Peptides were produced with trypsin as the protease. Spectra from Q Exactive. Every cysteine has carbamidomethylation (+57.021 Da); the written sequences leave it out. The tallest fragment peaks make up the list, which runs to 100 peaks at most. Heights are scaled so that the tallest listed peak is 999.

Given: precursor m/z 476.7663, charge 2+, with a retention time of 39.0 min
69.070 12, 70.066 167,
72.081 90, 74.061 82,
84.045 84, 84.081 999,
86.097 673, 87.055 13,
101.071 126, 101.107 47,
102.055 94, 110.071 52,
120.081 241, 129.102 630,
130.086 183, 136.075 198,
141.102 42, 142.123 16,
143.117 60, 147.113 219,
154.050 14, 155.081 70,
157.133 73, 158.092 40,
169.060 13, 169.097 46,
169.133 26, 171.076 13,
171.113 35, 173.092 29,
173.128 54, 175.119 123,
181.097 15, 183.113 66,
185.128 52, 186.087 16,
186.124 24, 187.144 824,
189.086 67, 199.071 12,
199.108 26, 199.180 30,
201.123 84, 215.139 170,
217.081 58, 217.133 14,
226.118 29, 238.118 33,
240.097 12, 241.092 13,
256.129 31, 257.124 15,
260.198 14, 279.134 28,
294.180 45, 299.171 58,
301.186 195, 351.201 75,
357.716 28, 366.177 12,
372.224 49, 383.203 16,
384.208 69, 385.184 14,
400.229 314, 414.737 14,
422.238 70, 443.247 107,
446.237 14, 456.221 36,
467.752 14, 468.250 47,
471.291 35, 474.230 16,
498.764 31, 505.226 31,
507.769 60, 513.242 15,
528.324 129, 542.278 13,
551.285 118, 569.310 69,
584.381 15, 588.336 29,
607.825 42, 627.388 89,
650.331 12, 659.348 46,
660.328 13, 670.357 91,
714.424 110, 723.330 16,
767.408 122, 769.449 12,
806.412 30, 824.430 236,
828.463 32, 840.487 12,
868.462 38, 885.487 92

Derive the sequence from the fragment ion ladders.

The precursor is at m/z 476.7663, its charge is 2+, and its neutral mass is 951.518 Da.

The y ladder begins at 19.018 (water plus a proton) and is read from the C-terminus:
y1 147.113: +128.095 = K
y2 294.180: +147.067 = F
y3 351.201: +57.021 = G
y4 422.238: +71.037 = A
y5 569.310: +147.072 = F
y6 670.357: +101.047 = T
y7 767.408: +97.051 = P
y8 824.430: +57.022 = G
The gap from the last y ion to the whole peptide (MH+) is 128.10, which corresponds to K

b-ion series, N-terminus onward, starting at 1.007 (a proton):
b2 186.124: +185.117 = possibly G + K
b? 659.348: +473.224 = an unassigned stretch
b? 806.412: +147.064 = F
Subtracting water and the last b ion from MH+: 128.10 = K

The peptide comes out as KGPTFAGFK, calculated mass 951.518 Da.

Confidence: secure
Ions assigned: {"y1": 147.113, "y2": 294.180, "y3": 351.201, "y4": 422.238, "y5": 569.310, "y6": 670.357, "y7": 767.408, "y7(2+)": 384.208, "y8": 824.430, "b2": 186.124, "b7": 659.348, "b8": 806.412, "y1-H2O": 129.102, "y1-NH3": 130.086, "b2-NH3": 169.097, "a1": 101.107, "precursor-H2O(2+)": 467.752, "precursor-NH3(2+)": 468.250, "GPT-H2O internal": 238.118, "GPT internal": 256.129, "PTFAG internal": 474.230, "immonium P": 70.066, "immonium T": 74.061, "immonium K-NH3": 84.081, "immonium F": 120.081}
Likely co-fragmented peptide: TLLSEGNSVKPQR, 3+, precursor 476.93. Ions: y1 175.119, b2 215.139, y3 400.229, y4 528.324, y5 627.388, y6 714.424, y7 828.463, y8 885.487